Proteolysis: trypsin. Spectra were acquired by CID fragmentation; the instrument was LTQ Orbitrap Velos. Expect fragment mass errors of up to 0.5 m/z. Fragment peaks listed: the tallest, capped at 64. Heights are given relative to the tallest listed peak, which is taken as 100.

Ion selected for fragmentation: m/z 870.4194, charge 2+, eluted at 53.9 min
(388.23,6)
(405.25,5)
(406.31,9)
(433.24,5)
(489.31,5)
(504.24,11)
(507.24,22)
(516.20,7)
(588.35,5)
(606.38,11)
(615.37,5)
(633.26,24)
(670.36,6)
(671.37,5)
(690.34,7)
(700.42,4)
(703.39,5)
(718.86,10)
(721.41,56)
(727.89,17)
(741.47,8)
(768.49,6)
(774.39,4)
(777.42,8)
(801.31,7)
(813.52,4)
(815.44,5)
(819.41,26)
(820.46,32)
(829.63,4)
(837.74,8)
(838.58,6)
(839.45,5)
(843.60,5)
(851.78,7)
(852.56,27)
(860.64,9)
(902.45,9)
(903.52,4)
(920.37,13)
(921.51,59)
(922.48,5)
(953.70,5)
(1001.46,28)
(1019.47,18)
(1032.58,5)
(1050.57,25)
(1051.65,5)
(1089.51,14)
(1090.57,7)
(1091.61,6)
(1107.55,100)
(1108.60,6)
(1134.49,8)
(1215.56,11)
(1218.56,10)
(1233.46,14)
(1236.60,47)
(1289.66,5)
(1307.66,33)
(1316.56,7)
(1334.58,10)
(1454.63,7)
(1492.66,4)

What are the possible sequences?
ADVFAEGETVDVTGTTK
Reliability: almost certain

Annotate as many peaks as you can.
388.23 (y4-H2O) | 405.25 (a4) | 406.31 (y4) | 433.24 (b4) | 489.31 (y5-H2O) | 504.24 (b5) | 507.24 (y5) | 588.35 (y6-H2O) | 606.38 (y6) | 615.37 (b6-H2O) | 633.26 (b6) | 690.34 (b7) | 703.39 (y7-H2O) | 718.86 (y14-H2O^2) | 721.41 (y7) | 727.89 (y14^2) | 777.42 (y15^2) | 801.31 (b8-H2O) | 819.41 (b8) | 820.46 (y8) | 902.45 (b9-H2O) | 920.37 (b9) | 921.51 (y9) | 922.48 (y9 13C) | 1001.46 (b10-H2O) | 1019.47 (b10) | 1032.58 (y10-H2O) | 1050.57 (y10) | 1051.65 (y10 13C) | 1089.51 (y11-H2O) | 1107.55 (y11) | 1108.60 (y11 13C) | 1134.49 (b11) | 1215.56 (b12-H2O) | 1218.56 (y12-H2O) | 1233.46 (b12) | 1236.60 (y12) | 1289.66 (y13-H2O) | 1307.66 (y13) | 1316.56 (b13-H2O) | 1334.58 (b13) | 1454.63 (y14) | 1492.66 (b15)